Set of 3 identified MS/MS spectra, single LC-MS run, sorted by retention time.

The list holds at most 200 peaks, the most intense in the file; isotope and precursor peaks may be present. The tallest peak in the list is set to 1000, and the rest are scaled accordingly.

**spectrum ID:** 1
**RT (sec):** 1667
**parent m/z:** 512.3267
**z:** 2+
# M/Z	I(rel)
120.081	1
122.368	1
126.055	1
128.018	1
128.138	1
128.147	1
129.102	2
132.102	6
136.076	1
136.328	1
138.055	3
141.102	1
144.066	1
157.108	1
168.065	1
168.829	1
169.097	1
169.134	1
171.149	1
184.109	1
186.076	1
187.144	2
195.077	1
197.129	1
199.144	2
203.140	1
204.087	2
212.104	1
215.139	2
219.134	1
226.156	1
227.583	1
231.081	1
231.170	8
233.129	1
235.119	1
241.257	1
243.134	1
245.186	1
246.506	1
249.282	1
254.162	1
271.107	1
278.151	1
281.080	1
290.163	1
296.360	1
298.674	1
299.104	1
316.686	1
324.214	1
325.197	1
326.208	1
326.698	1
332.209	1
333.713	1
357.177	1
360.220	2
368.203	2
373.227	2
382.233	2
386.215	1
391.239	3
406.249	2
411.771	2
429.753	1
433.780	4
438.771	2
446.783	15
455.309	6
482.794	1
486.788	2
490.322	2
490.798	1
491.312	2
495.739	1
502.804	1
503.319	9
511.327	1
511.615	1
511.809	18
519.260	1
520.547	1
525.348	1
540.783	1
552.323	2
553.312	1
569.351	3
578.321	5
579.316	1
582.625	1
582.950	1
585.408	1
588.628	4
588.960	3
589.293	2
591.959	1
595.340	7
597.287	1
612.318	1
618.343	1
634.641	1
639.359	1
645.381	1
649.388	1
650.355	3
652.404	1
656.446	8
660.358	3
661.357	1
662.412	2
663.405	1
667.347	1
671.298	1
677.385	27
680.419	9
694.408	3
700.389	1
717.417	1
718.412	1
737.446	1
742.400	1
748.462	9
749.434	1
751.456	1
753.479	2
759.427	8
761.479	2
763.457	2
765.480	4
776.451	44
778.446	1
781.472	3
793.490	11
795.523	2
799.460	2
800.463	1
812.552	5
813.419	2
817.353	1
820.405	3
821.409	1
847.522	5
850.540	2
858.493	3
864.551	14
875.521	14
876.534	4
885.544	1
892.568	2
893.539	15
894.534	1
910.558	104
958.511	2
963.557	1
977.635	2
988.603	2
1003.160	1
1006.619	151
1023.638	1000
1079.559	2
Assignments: 132.102 [y1 +L]; 231.170 [y2 +V]; 585.408 [y5 +RVV]; 656.446 [y6 +A]; 812.552 [y7 +R]; 455.309 [y8++ +P]; 212.104 [b2 +NP]; 368.203 [b3 +R]; 595.340 [b5 +AR]; 694.408 [b6 +V]; 793.490 [b7 +V]; 446.783 [b8++ +V]; 795.523 [y7-NH3]; 892.568 [y8-NH3]; 195.077 [b2-NH3]; 578.321 [b5-NH3]; 677.385 [b6-NH3]; 776.451 [b7-NH3]; 875.521 [b8-NH3]; 184.109 [a2]; 765.480 [a7]; 503.319 [precursor-H2O++]; 1023.638 [precursor]
Best candidate: NPRARVVVL [fairly high]
Modified residues: none | Explained intensity: 71% | Source protein: Small ribosomal subunit protein mS35 (MRPS35, P82673) | Residues the ladder does not order: none

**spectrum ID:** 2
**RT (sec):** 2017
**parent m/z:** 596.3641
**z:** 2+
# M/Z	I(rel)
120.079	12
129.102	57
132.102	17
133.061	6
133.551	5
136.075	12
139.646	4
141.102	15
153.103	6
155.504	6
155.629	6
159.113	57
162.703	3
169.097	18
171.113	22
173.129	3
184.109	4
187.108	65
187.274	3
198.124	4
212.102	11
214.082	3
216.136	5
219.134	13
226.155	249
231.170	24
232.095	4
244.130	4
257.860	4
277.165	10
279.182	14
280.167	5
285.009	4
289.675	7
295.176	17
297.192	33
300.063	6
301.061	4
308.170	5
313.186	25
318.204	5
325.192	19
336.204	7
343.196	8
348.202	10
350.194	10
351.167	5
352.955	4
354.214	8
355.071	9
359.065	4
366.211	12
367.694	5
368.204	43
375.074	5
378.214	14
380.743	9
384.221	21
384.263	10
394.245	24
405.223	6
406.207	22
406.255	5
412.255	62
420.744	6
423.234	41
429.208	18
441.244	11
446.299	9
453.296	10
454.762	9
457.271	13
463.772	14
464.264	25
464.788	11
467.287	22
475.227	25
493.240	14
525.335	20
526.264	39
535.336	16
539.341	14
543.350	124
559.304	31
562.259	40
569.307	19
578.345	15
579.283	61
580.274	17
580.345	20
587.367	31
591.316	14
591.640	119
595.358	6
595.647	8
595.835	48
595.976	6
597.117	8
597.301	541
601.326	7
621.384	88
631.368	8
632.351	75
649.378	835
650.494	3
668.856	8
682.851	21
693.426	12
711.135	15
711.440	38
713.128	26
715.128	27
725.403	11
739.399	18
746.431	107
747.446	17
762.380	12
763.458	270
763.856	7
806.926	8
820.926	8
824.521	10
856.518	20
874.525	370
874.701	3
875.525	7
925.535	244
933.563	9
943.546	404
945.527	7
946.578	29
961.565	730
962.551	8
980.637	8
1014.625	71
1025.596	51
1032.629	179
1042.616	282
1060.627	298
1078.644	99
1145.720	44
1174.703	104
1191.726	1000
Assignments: 132.102 [y1 +L]; 231.170 [y2 +V]; 318.204 [y3 +S]; 446.299 [y4 +K]; 543.350 [y5 +P]; 711.440 [y7 +PA]; 824.521 [y8 +L]; 539.341 [y10++ +PR]; 212.102 [b2 +NP]; 368.204 [b3 +R]; 578.345 [b5 +LP]; 289.675 [b5++]; 649.378 [b6 +A]; 325.192 [b6++]; 746.431 [b7 +P]; 874.525 [b8 +K]; 961.565 [b9 +S]; 1060.627 [b10 +V]; 525.335 [y5-H2O]; 693.426 [y7-H2O]; 350.194 [b3-H2O]; 464.264 [b4-NH3]; 631.368 [b6-H2O]; 632.351 [b6-NH3]; 856.518 [b8-H2O]; 943.546 [b9-H2O]; 1042.616 [b10-H2O]; 184.109 [a2]; 621.384 [a6]; 933.563 [a9]; 1032.629 [a10]; 1191.726 [precursor]; 141.102 [internal-PA-CO]; 159.113 [internal-SV-CO]; 169.097 [internal-PA]; 187.108 [internal-SV]; 198.124 [internal-KS-H2O]; 216.136 [internal-KS]; 226.155 [internal-PK]; 295.176 [internal-PKS-H2O]; 297.192 [internal-APK]; 313.186 [internal-PKS]; 384.221 [internal-APKS]; 394.245 [internal-PAPK]; 412.255 [internal-PKSV]; 535.336 [internal-PRLPA]; 580.345 [internal-PAPKSV]; 875.525 [b8 M+1]
Best candidate: NPRLPAPKSVL [high]
Modified residues: none | Explained intensity: 67% | Source protein: Peroxisomal N(1)-acetyl-spermine/spermidine oxidase (PAOX, Q6QHF9) | Residues the ladder does not order: none

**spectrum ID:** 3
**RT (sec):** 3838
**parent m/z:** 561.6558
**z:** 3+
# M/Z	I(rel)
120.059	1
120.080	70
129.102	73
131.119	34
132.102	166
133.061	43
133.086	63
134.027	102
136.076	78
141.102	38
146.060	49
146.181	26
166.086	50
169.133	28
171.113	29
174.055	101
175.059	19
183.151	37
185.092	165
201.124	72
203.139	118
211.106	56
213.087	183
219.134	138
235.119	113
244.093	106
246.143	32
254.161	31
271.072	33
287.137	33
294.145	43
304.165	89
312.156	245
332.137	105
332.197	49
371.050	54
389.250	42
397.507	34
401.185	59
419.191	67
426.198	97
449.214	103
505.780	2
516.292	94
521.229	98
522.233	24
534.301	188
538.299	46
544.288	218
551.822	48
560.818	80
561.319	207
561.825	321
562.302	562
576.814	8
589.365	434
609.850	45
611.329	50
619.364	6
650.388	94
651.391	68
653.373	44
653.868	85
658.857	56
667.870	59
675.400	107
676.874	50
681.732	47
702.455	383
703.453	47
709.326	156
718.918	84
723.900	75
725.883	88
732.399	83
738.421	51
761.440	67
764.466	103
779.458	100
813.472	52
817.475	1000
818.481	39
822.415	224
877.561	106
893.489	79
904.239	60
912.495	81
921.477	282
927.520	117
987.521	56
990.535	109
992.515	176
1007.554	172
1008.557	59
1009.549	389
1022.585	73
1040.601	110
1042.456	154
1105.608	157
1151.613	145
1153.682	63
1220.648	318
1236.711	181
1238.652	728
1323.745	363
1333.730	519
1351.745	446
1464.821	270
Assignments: 219.134 [y2 +VT]; 213.087 [b2 +DP]; 312.156 [b3 +V]; 426.198 [b4 +N]; 1151.613 [b10]; 1238.652 [b11 +S]; 1351.745 [b12 +L]; 1464.821 [b13 +L]; 201.124 [y2-H2O]; 738.421 [y7-H2O]; 294.145 [b3-H2O]; 1220.648 [b11-H2O]; 1333.730 [b12-H2O]; 185.092 [a2]; 1323.745 [a12]; 120.080 [immonium F]
Best candidate: DPVNFKLLSHSLLVT [high]
Modified residues: none | Explained intensity: 28% | Source protein: Hemoglobin subunit alpha (HBA, P01966) | Residues the ladder does not order: D1-P2, F5-H10, V14-T15

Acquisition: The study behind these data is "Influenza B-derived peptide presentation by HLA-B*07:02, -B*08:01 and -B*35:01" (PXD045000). In terms of species, the sample is from Homo sapiens. The sample: strain: C1R.B*07:02; material: B-lymphoblastoid cells; genotype: transfected with HLA-B*07:02; treatment: uninfected; extract: HLA class I peptides immunopurified with W6/32 antibody; fraction: pool 6. Keep in mind that nobody digested this sample with a protease before measuring it. Data were collected on Q Exactive.